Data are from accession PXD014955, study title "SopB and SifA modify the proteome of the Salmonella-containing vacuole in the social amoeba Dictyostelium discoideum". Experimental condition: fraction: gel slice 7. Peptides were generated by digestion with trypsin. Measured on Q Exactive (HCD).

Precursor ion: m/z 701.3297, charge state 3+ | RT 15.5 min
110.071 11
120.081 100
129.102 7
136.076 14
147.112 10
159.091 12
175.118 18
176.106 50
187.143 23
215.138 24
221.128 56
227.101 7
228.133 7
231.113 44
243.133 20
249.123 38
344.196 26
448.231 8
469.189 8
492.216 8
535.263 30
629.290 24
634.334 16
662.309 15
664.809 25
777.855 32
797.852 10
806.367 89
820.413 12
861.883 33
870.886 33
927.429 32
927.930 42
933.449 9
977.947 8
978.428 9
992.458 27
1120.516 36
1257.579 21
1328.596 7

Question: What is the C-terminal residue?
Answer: R, arginine.

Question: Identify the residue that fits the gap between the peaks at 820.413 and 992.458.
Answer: The spacing comes out at 172.045. That corresponds to aspartate (D) with carbamidomethylation, residue mass 172.048.

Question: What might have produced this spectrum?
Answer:
  FTLEGPEAHQD[Carbamidomethyl]WVSC[Carbamidomethyl]IR - 90%

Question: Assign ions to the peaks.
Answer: 175.118 y1, 448.231 y3, 535.263 y4, 634.334 y5, 820.413 y6, 992.458 y7, 1120.516 y8, 1257.579 y9, 629.290 y9++, 664.809 y10++, 777.855 y12++, 806.367 y13++, 870.886 y14++, 927.429 y15++, 977.947 y16++, 249.123 b2, 797.852 y13-NH3++, 861.883 y14-H2O++, 231.113 b2-H2O, 344.196 b3-H2O, 221.128 a2, 187.143 internal TL-CO, 215.138 internal TL, 227.101 internal PE, 243.133 internal LE, 110.071 Imm-H, 120.081 Imm-F, 159.091 Imm-W, 927.930 y15++ isotope

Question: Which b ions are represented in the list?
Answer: b2.